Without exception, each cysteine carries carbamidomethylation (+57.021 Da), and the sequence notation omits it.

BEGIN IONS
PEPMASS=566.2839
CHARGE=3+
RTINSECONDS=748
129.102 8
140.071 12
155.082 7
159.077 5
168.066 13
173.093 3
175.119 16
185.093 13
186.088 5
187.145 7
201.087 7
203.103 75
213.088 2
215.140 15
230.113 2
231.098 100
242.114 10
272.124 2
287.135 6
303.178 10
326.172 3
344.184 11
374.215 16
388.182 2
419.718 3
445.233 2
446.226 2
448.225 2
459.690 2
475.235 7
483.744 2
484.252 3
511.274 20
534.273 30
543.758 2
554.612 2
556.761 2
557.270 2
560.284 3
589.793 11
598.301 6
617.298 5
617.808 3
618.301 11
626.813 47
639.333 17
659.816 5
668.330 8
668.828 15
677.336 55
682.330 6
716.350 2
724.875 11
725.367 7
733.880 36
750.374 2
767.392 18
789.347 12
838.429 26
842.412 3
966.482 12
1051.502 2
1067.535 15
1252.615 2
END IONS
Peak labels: 175.119 is y1 +R, 303.178 is y2 +Q, 374.215 is y3 +A, 511.274 is y4 +H, 639.333 is y5 +Q, 767.392 is y6 +Q, 838.429 is y7 +A, 419.718 is y7 2+, 966.482 is y8 +Q, 483.744 is y8 2+, 1067.535 is y9 +T, 534.273 is y9 2+, 598.301 is y10 2+ +Q, 1252.615 is y11 +G, 626.813 is y11 2+, 677.336 is y12 2+ +T, 733.880 is y13 2+ +L, 231.098 is b2 +TE, 344.184 is b3 +L, 445.233 is b4 +T, 475.235 is y8-NH3 2+, 589.793 is y10-NH3 2+, 617.808 is y11-H2O 2+, 618.301 is y11-NH3 2+, 668.330 is y12-H2O 2+, 668.828 is y12-NH3 2+, 724.875 is y13-H2O 2+, 725.367 is y13-NH3 2+, 213.088 is b2-H2O, 326.172 is b3-H2O, 203.103 is a2, 560.284 is parent-H2O 3+, 159.077 is int. TG, 186.088 is int. GQ, 187.145 is int. LT-CO, 215.140 is int. LT, 230.113 is int. QT, 287.135 is int. TGQ, 388.182 is int. TGQT
Putative peptide: TELTGQTQAQQHAQR (prob. 99%)
Mass error: +0.6 ppm
Matched intensity: 83%
Cleavages seen: 13 of 14
Protein match: Ubiquitin thioesterase OTU (NEZAVI_LOCUS13539, A0A9P0HPE4)
Measured neutral mass: 1695.830 Da

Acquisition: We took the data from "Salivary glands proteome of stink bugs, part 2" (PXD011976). Species of origin: Nezara viridula. Sample details: material: salivary glands; sex and stage: mature female; extract: soluble protein extract, trypsin digest. Proteolysis: trypsin. Instrument: Q Exactive Plus.